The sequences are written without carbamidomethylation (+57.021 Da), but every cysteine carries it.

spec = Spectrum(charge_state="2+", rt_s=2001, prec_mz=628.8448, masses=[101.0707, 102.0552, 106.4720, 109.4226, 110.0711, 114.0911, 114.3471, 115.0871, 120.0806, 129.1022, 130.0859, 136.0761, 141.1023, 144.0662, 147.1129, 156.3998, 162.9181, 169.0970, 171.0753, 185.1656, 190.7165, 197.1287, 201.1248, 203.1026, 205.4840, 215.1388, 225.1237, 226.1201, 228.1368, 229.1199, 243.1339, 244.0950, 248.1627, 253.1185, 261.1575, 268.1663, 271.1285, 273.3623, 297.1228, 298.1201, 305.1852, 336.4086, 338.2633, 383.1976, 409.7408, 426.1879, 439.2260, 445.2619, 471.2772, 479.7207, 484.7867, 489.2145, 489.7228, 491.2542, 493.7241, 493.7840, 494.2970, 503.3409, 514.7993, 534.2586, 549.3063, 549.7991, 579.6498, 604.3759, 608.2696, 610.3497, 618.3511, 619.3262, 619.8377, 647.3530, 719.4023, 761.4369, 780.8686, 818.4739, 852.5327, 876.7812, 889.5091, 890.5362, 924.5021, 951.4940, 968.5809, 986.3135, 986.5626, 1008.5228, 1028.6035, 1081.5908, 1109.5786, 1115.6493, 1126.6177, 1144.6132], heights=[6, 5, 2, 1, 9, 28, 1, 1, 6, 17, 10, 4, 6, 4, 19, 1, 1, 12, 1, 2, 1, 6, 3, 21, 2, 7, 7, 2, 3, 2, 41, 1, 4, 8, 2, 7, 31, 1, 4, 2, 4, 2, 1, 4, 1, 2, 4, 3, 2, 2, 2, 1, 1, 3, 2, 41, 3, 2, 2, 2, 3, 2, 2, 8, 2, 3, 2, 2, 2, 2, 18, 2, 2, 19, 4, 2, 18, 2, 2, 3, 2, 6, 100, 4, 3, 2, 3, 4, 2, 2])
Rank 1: [Acetyl]-VEPAVDTSRIK - firm, 99%
Modified residues: acetylation on the N-terminus; Formula: C54H93N15O19; Monoisotopic mass: 1255.6772 Da; Precursor mass error: -1.7 ppm; Cleavages seen: 6 of 10; Protein: Filamin-B (FLNB, O75369); Position in protein: 1222-1232; Species: Homo sapiens
Identified fragments: 147.11: y1 | 604.38: y5 | 719.40: y6 | 818.47: y7 | 409.74: y7^2 | 889.51: y8 | 445.26: y8^2 | 986.56: y9 | 493.78: y9^2 | 271.13: b2 | 129.10: y1-18 | 130.09: y1-17 | 549.31: y10-18^2 | 549.80: y10-17^2 | 253.12: b2-18 | 114.09: a1 | 243.13: a2 | 619.84: precursor-18^2 | 141.10: int. PA-28 | 169.10: int. PA | 268.17: int. PAV | 102.06: Imm-E

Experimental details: The sample was taken from Homo sapiens. Proteins were cut into peptides with trypsin. Peptide fragmentation: HCD.